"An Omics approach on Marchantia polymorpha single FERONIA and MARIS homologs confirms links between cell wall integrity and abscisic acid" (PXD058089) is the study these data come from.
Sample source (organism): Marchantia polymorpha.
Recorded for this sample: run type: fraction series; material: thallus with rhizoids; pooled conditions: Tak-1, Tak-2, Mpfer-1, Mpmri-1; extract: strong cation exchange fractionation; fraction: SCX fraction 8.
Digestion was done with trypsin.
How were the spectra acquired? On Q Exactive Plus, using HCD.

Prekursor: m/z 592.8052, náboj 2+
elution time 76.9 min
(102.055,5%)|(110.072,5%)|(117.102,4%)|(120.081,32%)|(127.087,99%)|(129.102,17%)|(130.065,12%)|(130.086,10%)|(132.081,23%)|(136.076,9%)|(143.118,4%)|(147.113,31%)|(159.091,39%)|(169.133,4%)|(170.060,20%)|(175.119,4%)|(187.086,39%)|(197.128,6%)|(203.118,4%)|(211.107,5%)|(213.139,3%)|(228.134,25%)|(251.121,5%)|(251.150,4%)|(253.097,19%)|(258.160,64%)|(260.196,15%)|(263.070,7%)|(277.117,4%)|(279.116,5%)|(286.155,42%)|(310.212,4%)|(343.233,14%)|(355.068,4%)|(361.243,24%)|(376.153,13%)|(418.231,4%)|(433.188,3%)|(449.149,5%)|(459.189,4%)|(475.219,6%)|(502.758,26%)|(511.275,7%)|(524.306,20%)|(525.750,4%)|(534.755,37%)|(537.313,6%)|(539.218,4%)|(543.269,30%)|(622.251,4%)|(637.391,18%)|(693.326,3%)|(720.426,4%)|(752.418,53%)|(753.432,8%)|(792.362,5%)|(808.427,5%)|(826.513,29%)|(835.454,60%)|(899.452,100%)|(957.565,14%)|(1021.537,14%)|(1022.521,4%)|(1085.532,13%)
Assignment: VWM(+15.99)DLYTLK
Match confidence: 99%
Chemical formula: C56H85N11O15S
Mass error: +0.9 ppm
Matched intensity: 58%
From protein: Aconitase/3-isopropylmalate dehydratase large subunit alpha/beta/alpha domain-containing protein (AXG93_1783s1150, A0A176VF13)
Position in protein: 416-424
Matched peaks:
y1-H2O	129.10
y1-NH3	130.09
imm. Y	136.08
y1	147.11
imm. W	159.09
a2	258.16
y2	260.20
internal M(+15.99)D	263.07
b2	286.16
y3-H2O	343.23
y3	361.24
internal M(+15.99)DL	376.15
b3	433.19
internal WM(+15.99)D	449.15
y4	524.31
y8-NH3^2	534.76
internal M(+15.99)DLY	539.22
y8^2	543.27
y5	637.39
y6	752.42
y7-CH4SO	835.45
y7	899.45
y8-CH4SO	1021.54
y8	1085.53